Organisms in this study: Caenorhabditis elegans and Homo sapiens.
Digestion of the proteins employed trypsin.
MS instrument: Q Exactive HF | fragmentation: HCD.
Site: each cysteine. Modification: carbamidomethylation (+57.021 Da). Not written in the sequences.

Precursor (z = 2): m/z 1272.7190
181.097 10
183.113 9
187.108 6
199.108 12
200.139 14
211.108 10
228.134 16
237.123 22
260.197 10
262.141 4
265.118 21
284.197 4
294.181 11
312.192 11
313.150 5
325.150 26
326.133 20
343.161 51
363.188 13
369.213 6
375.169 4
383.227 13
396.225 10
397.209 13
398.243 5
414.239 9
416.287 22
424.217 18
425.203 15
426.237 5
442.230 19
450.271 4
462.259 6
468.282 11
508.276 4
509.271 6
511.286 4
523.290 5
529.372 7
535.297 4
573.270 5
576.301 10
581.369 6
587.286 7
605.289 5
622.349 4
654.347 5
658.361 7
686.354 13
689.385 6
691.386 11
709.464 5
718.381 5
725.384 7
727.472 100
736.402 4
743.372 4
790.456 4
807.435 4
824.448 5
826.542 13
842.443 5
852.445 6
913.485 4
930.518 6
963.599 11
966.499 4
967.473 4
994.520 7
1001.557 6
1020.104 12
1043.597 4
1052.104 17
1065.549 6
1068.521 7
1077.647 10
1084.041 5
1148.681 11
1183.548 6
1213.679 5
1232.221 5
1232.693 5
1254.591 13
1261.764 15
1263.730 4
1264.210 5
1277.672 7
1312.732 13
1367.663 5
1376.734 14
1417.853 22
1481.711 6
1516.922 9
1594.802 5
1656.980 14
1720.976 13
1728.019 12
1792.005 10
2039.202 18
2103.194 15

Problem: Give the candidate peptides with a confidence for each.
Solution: QVDVPTLAGM[+15.9949]VGVLANHVPTIGVLK, high, 99%

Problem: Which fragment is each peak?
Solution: y2 (260.197); y4 (416.287); y5 (529.372); y7 (727.472); y8 (826.542); y9 (963.599); y10 (1077.647); y11 (1148.681); y12 (1261.764); y14 (1417.853); y15 (1516.922); y17 (1720.976); y18 (1792.005); y21 (2103.194); y21²⁺ (1052.104); b2 (228.134); b3 (343.161); b4 (442.230); b8 (824.448); y7-H2O (709.464); y17-CH4SO (1656.980); y18-CH4SO (1728.019); y21-CH4SO (2039.202); y21-CH4SO²⁺ (1020.104); y21-NH3²⁺ (1043.597); b2-NH3 (211.108); b3-H2O (325.150); b3-NH3 (326.133); b4-H2O (424.217); b4-NH3 (425.203); a2 (200.139); precursor-NH3²⁺ (1264.210); internal-PT-H2O (181.097); internal-PT (199.108); internal-VLA (284.197); internal-PTL-H2O (294.181); internal-PTL (312.192); internal-PTIG (369.213); internal-AGM[+15.9949]V (375.169); internal-PTLA (383.227); internal-VLAN (398.243); internal-PTIGV (468.282); internal-PTIGVL (581.369); internal-PTLAGM[+15.9949] (587.286)